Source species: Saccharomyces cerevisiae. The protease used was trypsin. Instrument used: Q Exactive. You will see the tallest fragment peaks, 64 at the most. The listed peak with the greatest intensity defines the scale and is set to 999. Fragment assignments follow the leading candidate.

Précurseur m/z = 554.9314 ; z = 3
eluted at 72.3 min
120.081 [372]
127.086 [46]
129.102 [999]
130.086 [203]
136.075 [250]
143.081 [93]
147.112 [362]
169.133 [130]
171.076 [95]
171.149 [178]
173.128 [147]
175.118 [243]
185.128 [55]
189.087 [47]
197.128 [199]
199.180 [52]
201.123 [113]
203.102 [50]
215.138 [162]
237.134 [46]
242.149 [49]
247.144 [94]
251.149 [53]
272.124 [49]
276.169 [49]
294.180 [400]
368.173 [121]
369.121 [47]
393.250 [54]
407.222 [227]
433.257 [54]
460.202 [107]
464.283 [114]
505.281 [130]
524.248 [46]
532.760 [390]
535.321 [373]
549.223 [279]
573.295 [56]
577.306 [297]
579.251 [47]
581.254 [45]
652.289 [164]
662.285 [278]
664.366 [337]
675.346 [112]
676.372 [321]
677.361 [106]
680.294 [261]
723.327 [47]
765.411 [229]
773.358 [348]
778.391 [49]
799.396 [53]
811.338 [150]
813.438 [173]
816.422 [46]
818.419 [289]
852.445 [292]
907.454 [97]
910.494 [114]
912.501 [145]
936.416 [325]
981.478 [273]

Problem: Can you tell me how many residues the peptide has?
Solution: Residues: 16.

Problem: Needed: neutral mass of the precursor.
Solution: M = (m/z − 1.00728) × 3 = 1661.772 Da.

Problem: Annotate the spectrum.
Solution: 120.081 is immonium F; 127.086 is a2; 129.102 is y1-H2O; 130.086 is y1-NH3; 147.112 is y1; 197.128 is y3(2+); 242.149 is internal AAV; 272.124 is internal EAA; 276.169 is y2-H2O; 294.180 is y2; 393.250 is y3; 464.283 is y4; 535.321 is y5; 579.251 is b6; 662.285 is b7-H2O; 664.366 is y6; 680.294 is b7; 765.411 is y7; 811.338 is b8; 852.445 is y8

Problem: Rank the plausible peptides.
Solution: GPAHSETMSTEAAVFK
Assignment confidence: 99%

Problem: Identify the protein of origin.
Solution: U3 small nucleolar RNA-associated protein 22 (UTP22, P53254), residues 631 to 646.